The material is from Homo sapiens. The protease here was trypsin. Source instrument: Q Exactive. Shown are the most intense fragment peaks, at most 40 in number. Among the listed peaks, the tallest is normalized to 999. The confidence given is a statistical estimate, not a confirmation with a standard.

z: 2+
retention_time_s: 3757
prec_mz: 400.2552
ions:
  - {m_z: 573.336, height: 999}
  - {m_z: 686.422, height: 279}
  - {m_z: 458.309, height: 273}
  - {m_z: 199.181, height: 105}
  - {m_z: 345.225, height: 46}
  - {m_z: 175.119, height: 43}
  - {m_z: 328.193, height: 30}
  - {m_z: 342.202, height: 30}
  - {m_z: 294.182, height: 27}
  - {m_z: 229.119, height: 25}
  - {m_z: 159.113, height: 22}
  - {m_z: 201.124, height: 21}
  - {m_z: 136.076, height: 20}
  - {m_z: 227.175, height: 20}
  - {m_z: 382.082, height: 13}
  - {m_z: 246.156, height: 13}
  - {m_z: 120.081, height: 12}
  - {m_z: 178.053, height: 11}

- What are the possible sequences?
  LLDIVAR - 0.99

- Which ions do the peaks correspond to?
  y1 at 175.12, y2 at 246.16, y3 at 345.23, y4 at 458.31, y5 at 573.34, y6 at 686.42, b2 at 227.18, b3 at 342.20, a2 at 199.18, internal-LD-CO at 201.12, internal-LD at 229.12

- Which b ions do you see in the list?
  b2 and b3.

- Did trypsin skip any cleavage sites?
  There are none.

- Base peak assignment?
  m/z 573.336 is assigned as y5, that is, the last 5 residues (DIVAR), charge 1+.